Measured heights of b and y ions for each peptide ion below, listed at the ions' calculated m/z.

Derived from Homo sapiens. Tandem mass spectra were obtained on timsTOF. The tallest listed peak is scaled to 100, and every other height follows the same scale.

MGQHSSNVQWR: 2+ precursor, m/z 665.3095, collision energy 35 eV
454.187 ... 30 [b4]
489.257 ... 79 [y3]
628.251 ... 25 [b6]
702.368 ... 12 [y5]
789.400 ... 91 [y6]
841.362 ... 100 [b8]
876.432 ... 60 [y7]
1013.491 ... 100 [y8]
1198.571 ... 26 [y10]

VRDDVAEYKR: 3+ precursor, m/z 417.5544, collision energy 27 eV
175.119 ... 100 [y1]
303.214 ... 37 [y2]
371.204 ... 49 [b3]
466.277 ... 47 [y3]
486.231 ... 59 [b4]
498.243 ... 20 [y8++]
585.299 ... 75 [b5]
595.320 ... 90 [y4]
656.336 ... 24 [b6]
666.357 ... 80 [y5]
785.379 ... 25 [b7]
995.479 ... 5 [y8]

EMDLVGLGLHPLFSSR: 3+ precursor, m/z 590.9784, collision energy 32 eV
349.183 ... 42 [y3]
353.698 ... 43 [y6++]
376.117 ... 36 [b3]
422.227 ... 30 [y7++]
478.769 ... 36 [y8++]
489.201 ... 15 [b4]
496.251 ... 26 [y4]
507.280 ... 27 [y9++]
563.822 ... 24 [y10++]
592.333 ... 100 [y11++]
609.336 ... 38 [y5]
641.867 ... 48 [y12++]
698.409 ... 32 [y13++]
706.388 ... 84 [y6]
755.392 ... 31 [b14++]
755.922 ... 33 [y14++]
821.443 ... 65 [y15++]
843.447 ... 38 [y7]
1013.553 ... 42 [y9]
1183.658 ... 10 [y11]
1282.727 ... 29 [y12]

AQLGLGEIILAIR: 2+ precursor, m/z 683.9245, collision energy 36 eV
359.240 ... 39 [y3]
472.324 ... 32 [y4]
483.293 ... 58 [b5]
585.408 ... 68 [y5]
669.357 ... 19 [b7]
698.492 ... 32 [y6]
827.535 ... 61 [y7]
884.556 ... 100 [y8]
997.640 ... 55 [y9]
1054.662 ... 79 [y10]
1167.746 ... 43 [y11]

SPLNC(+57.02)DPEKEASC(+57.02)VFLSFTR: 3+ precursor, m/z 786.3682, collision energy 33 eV
423.235 ... 48 [y3]
510.267 ... 47 [y4]
621.277 ... 90 [b11++]
623.351 ... 98 [y5]
664.793 ... 100 [b12++]
687.277 ... 60 [b6]
770.420 ... 37 [y6]
835.914 ... 56 [y14++]
869.488 ... 10 [y7]
924.419 ... 55 [b16++]
973.443 ... 76 [y16++]
1030.464 ... 63 [y17++]
1091.993 ... 63 [b19++]
1241.547 ... 71 [b11]

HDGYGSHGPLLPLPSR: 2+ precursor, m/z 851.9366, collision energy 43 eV
253.093 ... 88 [b2]
359.204 ... 63 [y3]
530.199 ... 41 [b5]
569.341 ... 44 [y5]
617.231 ... 9 [b6]
754.290 ... 39 [b7]
811.312 ... 57 [b8]
892.561 ... 66 [y8]
949.583 ... 16 [y9]
1086.642 ... 9 [y10]
1134.533 ... 89 [b11]
1230.695 ... 52 [y12]
1450.780 ... 20 [y14]
1565.807 ... 100 [y15]

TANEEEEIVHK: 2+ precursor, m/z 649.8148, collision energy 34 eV
284.172 ... 63 [y2]
383.240 ... 100 [y3]
416.178 ... 37 [b4]
496.324 ... 22 [y4]
545.220 ... 20 [b5]
625.367 ... 33 [y5]
674.263 ... 34 [b6]
754.409 ... 39 [y6]
803.305 ... 21 [b7]
883.452 ... 43 [y7]
916.389 ... 24 [b8]
1012.495 ... 37 [y8]
1015.458 ... 16 [b9]
1126.537 ... 50 [y9]
1152.517 ... 8 [b10]

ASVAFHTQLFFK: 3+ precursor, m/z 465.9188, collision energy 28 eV
294.181 ... 61 [y2]
441.250 ... 10 [y3]
460.753 ... 72 [y7++]
534.287 ... 69 [y8++]
554.334 ... 54 [y4]
569.806 ... 100 [y9++]
714.357 ... 49 [b7]
783.440 ... 64 [y6]
920.499 ... 73 [y7]
955.500 ... 45 [b9]
1067.567 ... 10 [y8]
1138.604 ... 9 [y9]